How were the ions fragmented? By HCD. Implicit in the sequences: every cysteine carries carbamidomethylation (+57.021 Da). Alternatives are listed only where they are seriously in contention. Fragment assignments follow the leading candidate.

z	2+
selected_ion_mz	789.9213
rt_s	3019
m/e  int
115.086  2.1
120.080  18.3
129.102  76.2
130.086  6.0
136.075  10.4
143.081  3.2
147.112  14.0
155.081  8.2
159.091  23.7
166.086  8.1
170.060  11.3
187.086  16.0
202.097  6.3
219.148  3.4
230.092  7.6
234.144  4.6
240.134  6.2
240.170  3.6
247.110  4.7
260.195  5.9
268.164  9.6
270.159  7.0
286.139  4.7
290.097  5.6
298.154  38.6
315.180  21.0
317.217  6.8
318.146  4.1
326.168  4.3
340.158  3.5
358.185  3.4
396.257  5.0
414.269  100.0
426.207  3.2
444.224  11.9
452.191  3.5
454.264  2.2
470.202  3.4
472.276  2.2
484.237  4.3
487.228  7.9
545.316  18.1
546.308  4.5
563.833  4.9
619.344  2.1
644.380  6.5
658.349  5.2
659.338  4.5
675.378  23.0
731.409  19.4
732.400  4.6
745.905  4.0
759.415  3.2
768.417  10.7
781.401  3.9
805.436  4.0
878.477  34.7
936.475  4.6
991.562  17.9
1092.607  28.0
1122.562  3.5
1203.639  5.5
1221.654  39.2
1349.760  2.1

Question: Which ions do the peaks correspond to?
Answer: y1 147.112; y2 260.195; y3 317.217; y4 414.269; y6 644.380; y7 731.409; y8 878.477; y9 991.562; y10 1092.607; y11 1221.654; y12++ 675.378; b1 230.092; b2 358.185; b3 487.228; y1-H2O 129.102; y1-NH3 130.086; y4-H2O 396.257; y11-H2O 1203.639; b3-NH3 470.202; a1 202.097; precursor-NH3++ 781.401; internal PG 155.081; internal PGL 268.164; internal SVM 318.146; internal KETL 472.276; imm(F) 120.080; imm(W) 159.091

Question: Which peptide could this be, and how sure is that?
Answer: [+43.0058]-WKETLFSVMPGLK
Conf.: 99%

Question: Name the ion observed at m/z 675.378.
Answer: The annotation at m/z 675.378 is y12++, which stands for the last 12 residues (KETLFSVMPGLK), charge 2+.

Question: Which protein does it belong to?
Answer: Inter-alpha-trypsin inhibitor heavy chain H4 (ITIH4, Q14624), residues 814 to 826.

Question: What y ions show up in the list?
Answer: y1, y2, y3, y4, y6, y7, y8, y9, y10, y11 and y12.